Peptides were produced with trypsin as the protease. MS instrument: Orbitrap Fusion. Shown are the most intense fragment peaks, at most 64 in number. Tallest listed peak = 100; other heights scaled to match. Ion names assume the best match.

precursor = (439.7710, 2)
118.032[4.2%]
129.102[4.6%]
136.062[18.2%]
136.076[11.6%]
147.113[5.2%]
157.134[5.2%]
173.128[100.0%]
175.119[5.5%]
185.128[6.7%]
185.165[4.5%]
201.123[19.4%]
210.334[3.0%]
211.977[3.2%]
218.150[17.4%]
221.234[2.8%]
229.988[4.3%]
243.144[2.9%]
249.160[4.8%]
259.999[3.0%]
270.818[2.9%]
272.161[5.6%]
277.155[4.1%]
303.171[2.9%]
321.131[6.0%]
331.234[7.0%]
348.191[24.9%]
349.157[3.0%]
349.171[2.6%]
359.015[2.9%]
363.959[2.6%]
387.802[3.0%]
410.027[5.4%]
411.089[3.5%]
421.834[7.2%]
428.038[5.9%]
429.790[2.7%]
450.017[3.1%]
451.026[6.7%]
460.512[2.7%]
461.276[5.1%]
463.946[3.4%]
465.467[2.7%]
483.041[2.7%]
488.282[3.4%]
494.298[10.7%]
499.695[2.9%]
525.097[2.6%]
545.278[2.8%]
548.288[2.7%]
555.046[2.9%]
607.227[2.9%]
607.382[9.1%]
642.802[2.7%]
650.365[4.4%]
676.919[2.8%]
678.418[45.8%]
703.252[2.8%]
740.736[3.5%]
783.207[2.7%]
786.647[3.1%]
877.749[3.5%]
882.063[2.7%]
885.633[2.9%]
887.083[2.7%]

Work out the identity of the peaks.
129.102 -> y1-H2O | 136.076 -> immonium Y | 147.113 -> y1 | 157.134 -> int(LA-CO) | 173.128 -> a2 | 185.128 -> int(LA) | 201.123 -> b2 | 218.150 -> y2 | 249.160 -> int(LY-CO) | 272.161 -> b3 | 277.155 -> int(LY) | 331.234 -> y3 | 348.191 -> int(ALY) | 461.276 -> int(LALY) | 494.298 -> y4 | 607.382 -> y5 | 678.418 -> y6

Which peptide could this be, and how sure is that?
SLALYIAK, probability 99%

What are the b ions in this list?
b2 and b3.

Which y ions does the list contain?
y1, y2, y3, y4, y5 and y6.

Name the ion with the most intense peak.
m/z 173.128 is assigned as a2, that is, the first 2 residues (SL), charge 1+, minus CO.